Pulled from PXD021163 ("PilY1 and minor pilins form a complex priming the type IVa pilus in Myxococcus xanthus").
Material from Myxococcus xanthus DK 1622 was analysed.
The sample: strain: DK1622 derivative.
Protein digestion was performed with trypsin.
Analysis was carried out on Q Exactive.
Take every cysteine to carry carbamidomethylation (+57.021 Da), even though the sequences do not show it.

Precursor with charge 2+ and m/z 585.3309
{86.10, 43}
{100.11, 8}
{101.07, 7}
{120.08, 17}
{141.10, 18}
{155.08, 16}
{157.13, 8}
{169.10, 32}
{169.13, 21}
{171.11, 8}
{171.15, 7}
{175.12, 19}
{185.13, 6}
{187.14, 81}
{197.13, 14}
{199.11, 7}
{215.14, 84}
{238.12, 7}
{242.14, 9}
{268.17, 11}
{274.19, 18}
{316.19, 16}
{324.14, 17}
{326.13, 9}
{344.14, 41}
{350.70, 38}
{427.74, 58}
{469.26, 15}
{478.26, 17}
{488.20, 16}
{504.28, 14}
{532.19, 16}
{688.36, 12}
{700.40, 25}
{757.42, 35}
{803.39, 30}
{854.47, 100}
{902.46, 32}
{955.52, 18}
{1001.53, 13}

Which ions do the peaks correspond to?
mz,ion
86.10,L/I immonium
155.08,PG internal
171.11,TP-CO internal
175.12,y(1)
187.14,a(2)
197.13,b(2)-H2O
199.11,TP internal
215.14,b(2)
274.19,y(2)
316.19,b(3)
350.70,y(6)^2
427.74,y(8)^2
469.26,y(9)-H2O^2
478.26,y(9)^2
504.28,y(4)
700.40,y(6)
757.42,y(7)
854.47,y(8)
955.52,y(9)

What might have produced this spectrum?
TLTPGPVTEVR, firm
Likely also present: APVVDAELAER/2 at m/z 585.31, with b(2) 169.10, b(3) 268.17, y(6) 688.36, y(7) 803.39, y(8) 902.46, y(9) 1001.53